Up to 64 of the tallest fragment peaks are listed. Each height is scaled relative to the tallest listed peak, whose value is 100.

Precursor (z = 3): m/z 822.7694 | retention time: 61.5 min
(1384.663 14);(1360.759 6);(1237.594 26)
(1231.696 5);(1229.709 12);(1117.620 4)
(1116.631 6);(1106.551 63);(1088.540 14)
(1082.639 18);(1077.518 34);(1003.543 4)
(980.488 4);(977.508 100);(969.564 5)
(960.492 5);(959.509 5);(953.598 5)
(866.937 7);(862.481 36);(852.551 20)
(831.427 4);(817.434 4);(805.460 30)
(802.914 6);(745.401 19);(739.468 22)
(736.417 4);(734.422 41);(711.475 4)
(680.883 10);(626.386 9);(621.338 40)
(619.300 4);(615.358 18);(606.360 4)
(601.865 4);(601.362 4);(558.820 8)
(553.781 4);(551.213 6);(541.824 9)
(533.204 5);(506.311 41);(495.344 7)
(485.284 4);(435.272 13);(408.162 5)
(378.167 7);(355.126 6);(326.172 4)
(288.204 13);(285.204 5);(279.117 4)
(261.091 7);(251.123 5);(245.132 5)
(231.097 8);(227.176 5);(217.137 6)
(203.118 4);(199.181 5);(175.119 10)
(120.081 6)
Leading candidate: RKPIMIITEFMEN[Deamidated]GALDAFLR, almost certain, 99%
Elemental formula: C111H180N28O31S2
Theoretical neutral mass: 2465.2811 Da
Precursor mass error: +2.1 ppm
Intensity explained: 85%
Cleavages seen: 18 of 20
Protein: Ephrin type-A receptor 1 (EPHA1, P21709)
Neutral mass: 2465.286 Da
Residues the ladder does not order: R1-K2, P3-I4
Peak labels:
175.119	y1
288.204	y2
435.272	y3
506.311	y4
621.338	y5
734.422	y6
805.460	y7
862.481	y8
977.508	y9
1106.551	y10
553.781	y10++
1237.594	y11
619.300	y11++
1384.663	y12
285.204	b2
495.344	b4
626.386	b5
739.468	b6
852.551	b7
953.598	b8
1082.639	b9
541.824	b9++
1229.709	b10
615.358	b10++
1360.759	b11
680.883	b11++
745.401	b12++
802.914	b13++
831.427	b14++
866.937	b15++
1088.540	y10-H2O
606.360	b10-H2O++
711.475	a6
199.181	int. II-CO
217.137	int. IM-CO
227.176	int. II
231.097	int. TE
245.132	int. IM
251.123	int. FM-CO
261.091	int. ME
279.117	int. FM
378.167	int. TEF
408.162	int. EFM
120.081	immonium F

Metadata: Sample source (organism): Homo sapiens. The proteins underwent trypsin digestion. Fragmentation used: HCD.